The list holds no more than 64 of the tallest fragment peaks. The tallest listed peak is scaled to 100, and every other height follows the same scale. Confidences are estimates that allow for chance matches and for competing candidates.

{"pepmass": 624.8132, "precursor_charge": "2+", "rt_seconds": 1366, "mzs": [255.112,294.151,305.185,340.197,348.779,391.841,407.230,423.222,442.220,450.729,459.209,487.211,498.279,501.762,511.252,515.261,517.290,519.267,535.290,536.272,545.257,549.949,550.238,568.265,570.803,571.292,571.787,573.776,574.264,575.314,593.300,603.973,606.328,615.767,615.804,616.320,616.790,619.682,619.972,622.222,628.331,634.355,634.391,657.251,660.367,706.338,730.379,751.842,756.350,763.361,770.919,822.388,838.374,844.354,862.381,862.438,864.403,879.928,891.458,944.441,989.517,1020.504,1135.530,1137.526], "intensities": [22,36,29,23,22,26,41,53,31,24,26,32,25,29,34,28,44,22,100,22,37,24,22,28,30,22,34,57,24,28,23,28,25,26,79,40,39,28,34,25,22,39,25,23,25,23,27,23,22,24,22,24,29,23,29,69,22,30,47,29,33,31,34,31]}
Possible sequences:
1) IDEEQVQLM(ox)K (confidence 99%)
PTMs: oxidation on M9
Elemental formula: C52H89N13O20S
Error: +4.1 ppm
Matched intensity: 25%
Neutral mass: 1247.612 Da
Stretches of unproven order: M9-K10
Peaks accounted for:
  294.151 y2+
  407.230 y3+
  459.209 a4+
  487.211 b4+
  535.290 y4+
  536.272 y9-CH4SO++
  568.265 y9++
  615.804 parent-H2O++
  634.355 y5+
  891.458 y7+
  1020.504 y8+
  1135.530 y9+

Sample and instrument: The digestion used trypsin. MS/MS acquired on timsTOF Pro.